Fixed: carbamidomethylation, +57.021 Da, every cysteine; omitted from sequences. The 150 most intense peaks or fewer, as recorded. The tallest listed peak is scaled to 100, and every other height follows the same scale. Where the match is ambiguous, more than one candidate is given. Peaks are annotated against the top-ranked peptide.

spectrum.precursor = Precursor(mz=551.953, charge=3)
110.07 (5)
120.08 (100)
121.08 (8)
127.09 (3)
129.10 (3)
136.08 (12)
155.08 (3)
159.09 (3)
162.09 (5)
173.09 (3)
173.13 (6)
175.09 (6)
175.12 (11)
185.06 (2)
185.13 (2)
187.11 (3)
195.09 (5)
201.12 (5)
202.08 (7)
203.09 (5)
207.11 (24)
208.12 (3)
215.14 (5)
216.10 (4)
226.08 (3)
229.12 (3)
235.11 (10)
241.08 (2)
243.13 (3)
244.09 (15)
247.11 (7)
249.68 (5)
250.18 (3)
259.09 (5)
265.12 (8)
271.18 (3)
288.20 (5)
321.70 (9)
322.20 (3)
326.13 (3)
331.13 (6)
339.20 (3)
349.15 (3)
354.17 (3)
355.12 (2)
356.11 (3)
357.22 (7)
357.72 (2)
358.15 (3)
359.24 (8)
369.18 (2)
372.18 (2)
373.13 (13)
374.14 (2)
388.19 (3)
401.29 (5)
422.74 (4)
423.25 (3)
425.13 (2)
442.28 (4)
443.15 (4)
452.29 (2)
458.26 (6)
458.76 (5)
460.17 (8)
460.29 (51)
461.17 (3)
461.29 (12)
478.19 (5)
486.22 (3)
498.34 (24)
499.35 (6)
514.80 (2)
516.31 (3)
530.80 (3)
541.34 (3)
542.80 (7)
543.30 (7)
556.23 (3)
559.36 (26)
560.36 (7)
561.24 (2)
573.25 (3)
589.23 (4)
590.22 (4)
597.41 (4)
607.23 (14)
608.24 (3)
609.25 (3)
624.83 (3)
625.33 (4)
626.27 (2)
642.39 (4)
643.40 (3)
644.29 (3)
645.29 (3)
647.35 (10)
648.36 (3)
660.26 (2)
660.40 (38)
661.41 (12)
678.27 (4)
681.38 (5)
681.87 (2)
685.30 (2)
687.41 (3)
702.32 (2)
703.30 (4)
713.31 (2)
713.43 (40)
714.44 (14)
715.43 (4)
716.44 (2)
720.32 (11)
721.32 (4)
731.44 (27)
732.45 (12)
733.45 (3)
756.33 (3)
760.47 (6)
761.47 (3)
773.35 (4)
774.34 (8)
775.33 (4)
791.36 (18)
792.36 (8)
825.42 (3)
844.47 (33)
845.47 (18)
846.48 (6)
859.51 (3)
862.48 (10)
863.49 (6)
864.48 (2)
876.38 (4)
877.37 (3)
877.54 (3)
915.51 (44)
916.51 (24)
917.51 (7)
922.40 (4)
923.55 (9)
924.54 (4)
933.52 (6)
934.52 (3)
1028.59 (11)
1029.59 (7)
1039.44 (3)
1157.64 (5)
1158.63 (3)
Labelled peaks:
498.34  y4
136.08  Imm-Y
175.12  y1
923.55  y7
265.12  a2
760.47  y6
499.35  y4 isotope
288.20  y2
249.68  y4 2+
681.38  y11 2+
110.07  Imm-H
401.29  y3
597.41  y5
625.33  y10 2+ isotope
876.38  b7-H2O
271.18  y2-NH3
1039.44  b8-H2O
624.83  y10 2+
250.18  y4 2+ isotope
388.19  b3-H2O
530.80  y8 2+
713.31  b6-H2O
Shortlist:
1) EYLMGHYYVPLLR: probable, 90%
Modified residues: none
Chemical formula: C79H116N18O19S
Bond coverage: 10 of 12
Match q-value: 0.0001
Species: Mus musculus
Stretches of unproven order: E1-Y2, M4-G5
Likely co-fragmented peptide: FSNEEIAMATVTALR, 3+, precursor 551.62. Ions: b2 235.11, b3 349.15, y3 359.24, y4 460.29, b4 478.19, y5 559.36, b5 607.23, y6 660.40, b6 720.32, y7 731.44, b7 791.36, y8 862.48, b8 922.40, y9 933.52

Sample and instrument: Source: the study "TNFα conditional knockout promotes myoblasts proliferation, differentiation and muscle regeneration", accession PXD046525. The specimen is from Mus musculus. Sample details: material: primary myoblasts; genotype: floxed control (Tnf flox); time: 2 days differentiation; extract: cytoplasmic protein fraction. Protease: trypsin. MS instrument: Orbitrap Exploris 480 | fragmentation: HCD.